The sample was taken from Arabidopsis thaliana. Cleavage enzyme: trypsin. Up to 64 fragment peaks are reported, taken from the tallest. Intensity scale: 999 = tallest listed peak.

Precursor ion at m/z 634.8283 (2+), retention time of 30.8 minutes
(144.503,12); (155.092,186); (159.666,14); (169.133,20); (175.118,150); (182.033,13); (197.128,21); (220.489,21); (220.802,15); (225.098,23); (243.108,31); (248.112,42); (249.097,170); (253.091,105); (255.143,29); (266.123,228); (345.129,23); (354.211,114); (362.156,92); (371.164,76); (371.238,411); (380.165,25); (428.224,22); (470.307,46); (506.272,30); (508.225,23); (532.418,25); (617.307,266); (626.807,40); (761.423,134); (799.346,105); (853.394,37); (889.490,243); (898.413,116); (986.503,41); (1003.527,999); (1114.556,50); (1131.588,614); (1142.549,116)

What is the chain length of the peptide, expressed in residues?
10 residues long.

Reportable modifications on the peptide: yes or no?
No, there is none to report.

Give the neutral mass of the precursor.
Neutral mass = 2 × (m/z − 1.00728) = 1267.642 Da.

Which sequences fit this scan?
{"HQNQQYVPVR": "99%"}

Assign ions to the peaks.
y1 175.118
y3 371.238
y4 470.307
y6 761.423
y7 889.490
y8 1003.527
y9 1131.588
b2 266.123
b3 380.165
b4 508.225
b6 799.346
b7 898.413
y3-NH3 354.211
y8-NH3 986.503
y9-NH3 1114.556
b2-H2O 248.112
b2-NH3 249.097
b3-H2O 362.156
internal VP-CO 169.133
internal VP 197.128
internal QN 243.108
internal QNQ 371.164

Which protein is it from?
La-related protein 6B (LARP6B, O80567), residues 126 to 135 (not unique: other genes encoding it, 2).

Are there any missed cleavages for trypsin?
Count: 0.

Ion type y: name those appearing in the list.
y1, y3, y4, y6, y7, y8 and y9.